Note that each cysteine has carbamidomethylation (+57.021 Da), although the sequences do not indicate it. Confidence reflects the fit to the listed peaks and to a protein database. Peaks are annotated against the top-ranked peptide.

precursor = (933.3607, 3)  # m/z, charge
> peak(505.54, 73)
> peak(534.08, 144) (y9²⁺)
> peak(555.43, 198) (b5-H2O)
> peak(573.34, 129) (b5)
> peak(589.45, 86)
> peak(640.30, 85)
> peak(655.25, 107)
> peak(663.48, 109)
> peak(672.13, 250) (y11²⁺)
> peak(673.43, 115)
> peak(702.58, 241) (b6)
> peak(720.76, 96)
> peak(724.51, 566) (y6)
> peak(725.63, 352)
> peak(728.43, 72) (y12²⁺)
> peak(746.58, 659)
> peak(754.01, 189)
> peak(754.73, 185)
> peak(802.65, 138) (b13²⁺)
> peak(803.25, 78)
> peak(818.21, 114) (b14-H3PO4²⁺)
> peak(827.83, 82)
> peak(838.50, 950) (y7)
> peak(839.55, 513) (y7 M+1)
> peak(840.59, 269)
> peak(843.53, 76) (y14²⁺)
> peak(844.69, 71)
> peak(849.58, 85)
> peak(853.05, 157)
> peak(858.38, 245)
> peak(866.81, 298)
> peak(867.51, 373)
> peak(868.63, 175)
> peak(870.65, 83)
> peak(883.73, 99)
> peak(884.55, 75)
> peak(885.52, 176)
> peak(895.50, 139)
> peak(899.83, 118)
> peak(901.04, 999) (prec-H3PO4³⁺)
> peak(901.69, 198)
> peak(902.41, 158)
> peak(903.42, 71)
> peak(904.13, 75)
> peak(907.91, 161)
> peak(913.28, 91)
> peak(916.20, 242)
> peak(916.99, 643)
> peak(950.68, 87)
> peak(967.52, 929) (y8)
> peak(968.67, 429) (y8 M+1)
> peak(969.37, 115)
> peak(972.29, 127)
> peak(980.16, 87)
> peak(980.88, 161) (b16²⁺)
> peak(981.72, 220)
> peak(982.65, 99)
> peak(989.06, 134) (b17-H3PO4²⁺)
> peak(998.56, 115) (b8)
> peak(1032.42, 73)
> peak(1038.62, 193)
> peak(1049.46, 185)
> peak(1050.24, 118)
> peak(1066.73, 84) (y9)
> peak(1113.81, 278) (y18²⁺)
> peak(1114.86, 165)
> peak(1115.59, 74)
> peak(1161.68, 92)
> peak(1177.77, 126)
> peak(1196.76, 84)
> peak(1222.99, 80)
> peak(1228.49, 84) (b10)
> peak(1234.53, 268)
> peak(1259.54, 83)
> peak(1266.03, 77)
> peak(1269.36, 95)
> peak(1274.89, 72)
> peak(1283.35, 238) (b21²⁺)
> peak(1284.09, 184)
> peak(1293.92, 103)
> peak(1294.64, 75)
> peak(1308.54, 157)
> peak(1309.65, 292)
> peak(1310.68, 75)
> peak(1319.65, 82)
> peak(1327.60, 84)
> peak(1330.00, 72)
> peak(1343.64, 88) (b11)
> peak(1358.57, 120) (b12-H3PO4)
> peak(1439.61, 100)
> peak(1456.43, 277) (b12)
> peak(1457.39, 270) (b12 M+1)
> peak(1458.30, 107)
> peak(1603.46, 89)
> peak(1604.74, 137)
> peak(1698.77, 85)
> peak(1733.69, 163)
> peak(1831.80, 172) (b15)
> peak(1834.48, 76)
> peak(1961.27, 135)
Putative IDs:
- ETENVES(ph)EDDDIM(ox)EVENPM(ox)M(ox)VSK (prob. 0.95)
Chemical formula: C107H173N26O53PS3
Precursor mass error: +2.2 ppm
Bonds covered: 13 of 22

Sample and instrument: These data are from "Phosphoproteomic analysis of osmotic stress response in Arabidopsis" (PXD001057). The origin of the sample is Arabidopsis thaliana. Seedlings grown in liquid culture 10 d with 14N or 15N nitrogen; mixed 1:1 (treated/control); soluble proteins methanol/chloroform precipitated, trypsin digested, SCX fractionated, TiO2 phosphopeptide enrichment, LC-MS/MS on LTQ Orbitrap. Mass spectrometer used: LTQ Orbitrap. Fragment masses are of low resolution, good to about 0.5 m/z.